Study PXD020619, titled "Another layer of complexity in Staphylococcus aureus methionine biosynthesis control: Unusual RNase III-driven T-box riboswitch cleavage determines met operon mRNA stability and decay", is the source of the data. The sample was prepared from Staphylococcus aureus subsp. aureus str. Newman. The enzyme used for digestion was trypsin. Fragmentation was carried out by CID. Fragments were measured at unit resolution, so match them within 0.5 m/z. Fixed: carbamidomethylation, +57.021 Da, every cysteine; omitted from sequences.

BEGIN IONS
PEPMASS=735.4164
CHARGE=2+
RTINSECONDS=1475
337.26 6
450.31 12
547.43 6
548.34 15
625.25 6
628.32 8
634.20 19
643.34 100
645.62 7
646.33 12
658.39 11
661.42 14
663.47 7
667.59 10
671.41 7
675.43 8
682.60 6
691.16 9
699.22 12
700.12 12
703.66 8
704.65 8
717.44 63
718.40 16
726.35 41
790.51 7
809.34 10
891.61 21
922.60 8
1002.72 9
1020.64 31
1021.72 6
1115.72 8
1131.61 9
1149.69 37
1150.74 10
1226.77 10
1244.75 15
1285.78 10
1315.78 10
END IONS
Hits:
1. AIK[Label:13C(6)15N(2)]EETELGK[Label:13C(6)15N(2)]EAK[Label:13C(6)15N(2)] (almost certain, 99%)
Formula: C44[13C]18H108N10[15N]6O23 | Calculated mass: 1468.8199 Da | Error: -1.1 ppm | Backbone bonds with an ion: 10 of 12 | Organism: Staphylococcus aureus | Order not fixed by the main ion series: A1-I2, G9-K10
Fragment annotation:
m/z 337.26: y3-H2O
m/z 450.31: b4
m/z 548.34: y5
m/z 643.34: y11++
m/z 658.39: b12++
m/z 661.42: y6
m/z 663.47: b6-NH3
m/z 691.16: y12-H2O++
m/z 726.35: parent-H2O++
m/z 790.51: y7
m/z 809.34: b7
m/z 891.61: y8
m/z 922.60: b8
m/z 1020.64: y9
m/z 1021.72: y9 iso1
m/z 1115.72: b10
m/z 1131.61: y10-H2O
m/z 1149.69: y10
m/z 1150.74: y10 iso1
m/z 1226.77: b11-H2O
m/z 1244.75: b11
m/z 1285.78: y11
m/z 1315.78: b12